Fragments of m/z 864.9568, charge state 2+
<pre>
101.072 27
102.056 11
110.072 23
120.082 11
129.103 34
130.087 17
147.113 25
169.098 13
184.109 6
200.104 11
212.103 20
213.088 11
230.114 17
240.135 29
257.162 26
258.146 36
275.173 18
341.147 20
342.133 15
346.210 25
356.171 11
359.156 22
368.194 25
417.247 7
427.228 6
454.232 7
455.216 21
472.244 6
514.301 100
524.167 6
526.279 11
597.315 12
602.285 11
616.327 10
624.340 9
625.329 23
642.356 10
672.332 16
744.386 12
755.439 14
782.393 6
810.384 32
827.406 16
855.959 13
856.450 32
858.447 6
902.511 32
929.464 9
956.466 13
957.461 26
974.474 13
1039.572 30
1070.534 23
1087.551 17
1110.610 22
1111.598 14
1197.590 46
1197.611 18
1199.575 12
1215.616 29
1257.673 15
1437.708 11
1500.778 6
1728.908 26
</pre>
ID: QTELFAHFIQPAAQK (0.99)
PTMs: none; Molecular formula: C80H121N21O22; Calculated mass: 1727.8995 Da; Mass error: -0.3 ppm; Backbone bonds with an ion: 13 of 14; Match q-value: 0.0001; Organism: Homo sapiens; Neutral mass: 1727.899 Da; Stretches of unproven order: Q1-T2
Annotation: y1 (147.113) | y2 (275.173) | y3 (346.210) | y4 (417.247) | y5 (514.301) | y6 (642.356) | y7 (755.439) | y8 (902.511) | y9 (1039.572) | y10 (1110.610) | y11 (1257.673) | b2 (230.114) | b3 (359.156) | b4 (472.244) | b7 (827.406) | b8 (974.474) | b9 (1087.551) | b10 (1215.616) | y1-18 (129.103) | y1-17 (130.087) | y2-18 (257.162) | y2-17 (258.146) | y6-17 (625.329) | b2-18 (212.103) | b2-17 (213.088) | b3-18 (341.147) | b3-17 (342.133) | b4-18 (454.232) | b4-17 (455.216) | b5-17 (602.285) | b6-18 (672.332) | b7-17 (810.384) | b8-18 (956.466) | b8-17 (957.461) | b9-17 (1070.534) | b10-18 (1197.611) | b13-17 (1437.708) | a1 (101.072) | prec-18^2 (855.959) | prec-17^2 (856.450) | prec (1728.908) | internal-PA (169.098) | internal-AQ (200.104) | internal-PAA (240.135) | internal-FAH (356.171) | internal-QPAA (368.194) | internal-HFIQ (526.279) | E immonium (102.056) | H immonium (110.072) | F immonium (120.082)

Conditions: Derived from Homo sapiens. Sample conditions: strain: MCF7; material: whole cell lysate; extract: affinity pull-down on immobilised UNC0965 (biotinylated UNC0638). Digest: trypsin. Data acquired on Q Exactive. Multiply charged fragments may be listed at their singly charged m/z, since the data were charge-deconvoluted.